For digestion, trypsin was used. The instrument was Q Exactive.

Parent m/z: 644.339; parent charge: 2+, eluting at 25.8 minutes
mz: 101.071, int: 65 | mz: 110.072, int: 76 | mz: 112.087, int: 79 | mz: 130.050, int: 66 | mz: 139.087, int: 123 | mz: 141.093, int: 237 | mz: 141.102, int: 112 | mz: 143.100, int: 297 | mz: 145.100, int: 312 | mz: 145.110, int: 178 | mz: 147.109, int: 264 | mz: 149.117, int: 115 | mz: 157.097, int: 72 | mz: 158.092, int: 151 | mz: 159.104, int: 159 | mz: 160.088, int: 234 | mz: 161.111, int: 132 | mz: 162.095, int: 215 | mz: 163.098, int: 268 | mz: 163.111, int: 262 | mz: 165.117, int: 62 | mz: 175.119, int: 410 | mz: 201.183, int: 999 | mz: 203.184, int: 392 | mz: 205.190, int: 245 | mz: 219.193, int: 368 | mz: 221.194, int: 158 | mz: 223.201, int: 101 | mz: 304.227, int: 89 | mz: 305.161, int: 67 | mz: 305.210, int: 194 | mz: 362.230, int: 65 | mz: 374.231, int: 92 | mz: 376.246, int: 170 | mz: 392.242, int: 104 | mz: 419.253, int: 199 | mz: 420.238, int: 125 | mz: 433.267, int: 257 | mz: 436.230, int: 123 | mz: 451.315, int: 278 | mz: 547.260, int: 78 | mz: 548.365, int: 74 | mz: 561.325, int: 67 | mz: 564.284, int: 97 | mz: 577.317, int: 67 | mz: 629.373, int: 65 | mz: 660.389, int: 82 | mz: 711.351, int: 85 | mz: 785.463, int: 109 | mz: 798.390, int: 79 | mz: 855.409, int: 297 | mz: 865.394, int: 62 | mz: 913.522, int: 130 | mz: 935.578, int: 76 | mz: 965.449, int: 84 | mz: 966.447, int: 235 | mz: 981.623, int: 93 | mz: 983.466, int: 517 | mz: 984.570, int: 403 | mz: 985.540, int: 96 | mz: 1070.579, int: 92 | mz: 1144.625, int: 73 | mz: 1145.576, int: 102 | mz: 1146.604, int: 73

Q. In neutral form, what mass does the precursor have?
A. (m/z − 1.00728) × 2 = 1286.663 Da.

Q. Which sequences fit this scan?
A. (+304.21)-QGSFQGGFR
Est. probability: 0.99
Could also be: none

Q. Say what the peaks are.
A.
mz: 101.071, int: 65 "imm(Q)" | mz: 110.072, int: 76 "none" | mz: 112.087, int: 79 "imm(R-NH3)" | mz: 130.050, int: 66 "none" | mz: 139.087, int: 123 "none" | mz: 141.093, int: 237 "none" | mz: 141.102, int: 112 "none" | mz: 143.100, int: 297 "none" | mz: 145.100, int: 312 "none" | mz: 145.110, int: 178 "none" | mz: 147.109, int: 264 "none" | mz: 149.117, int: 115 "none" | mz: 157.097, int: 72 "none" | mz: 158.092, int: 151 "y1-NH3" | mz: 159.104, int: 159 "none" | mz: 160.088, int: 234 "none" | mz: 161.111, int: 132 "none" | mz: 162.095, int: 215 "none" | mz: 163.098, int: 268 "none" | mz: 163.111, int: 262 "none" | mz: 165.117, int: 62 "none" | mz: 175.119, int: 410 "y1" | mz: 201.183, int: 999 "none" | mz: 203.184, int: 392 "none" | mz: 205.190, int: 245 "none" | mz: 219.193, int: 368 "none" | mz: 221.194, int: 158 "none" | mz: 223.201, int: 101 "none" | mz: 304.227, int: 89 "none" | mz: 305.161, int: 67 "y2-NH3" | mz: 305.210, int: 194 "whole tag" | mz: 362.230, int: 65 "none" | mz: 374.231, int: 92 "none" | mz: 376.246, int: 170 "none" | mz: 392.242, int: 104 "none" | mz: 419.253, int: 199 "none" | mz: 420.238, int: 125 "none" | mz: 433.267, int: 257 "b1" | mz: 436.230, int: 123 "y4" | mz: 451.315, int: 278 "none" | mz: 547.260, int: 78 "y5-NH3" | mz: 548.365, int: 74 "none" | mz: 561.325, int: 67 "none" | mz: 564.284, int: 97 "y5" | mz: 577.317, int: 67 "b3" | mz: 629.373, int: 65 "none" | mz: 660.389, int: 82 "none" | mz: 711.351, int: 85 "y6" | mz: 785.463, int: 109 "none" | mz: 798.390, int: 79 "y7" | mz: 855.409, int: 297 "y8" | mz: 865.394, int: 62 "none" | mz: 913.522, int: 130 "none" | mz: 935.578, int: 76 "none" | mz: 965.449, int: 84 "none" | mz: 966.447, int: 235 "none" | mz: 981.623, int: 93 "none" | mz: 983.466, int: 517 "none" | mz: 984.570, int: 403 "none" | mz: 985.540, int: 96 "none" | mz: 1070.579, int: 92 "none" | mz: 1144.625, int: 73 "none" | mz: 1145.576, int: 102 "none" | mz: 1146.604, int: 73 "none"

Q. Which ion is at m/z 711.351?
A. You are looking at y6 at m/z 711.351, which corresponds to the last 6 residues (FQGGFR), charge 1+.

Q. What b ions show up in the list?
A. b1 and b3.

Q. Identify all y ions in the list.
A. y1, y4, y5, y6, y7 and y8.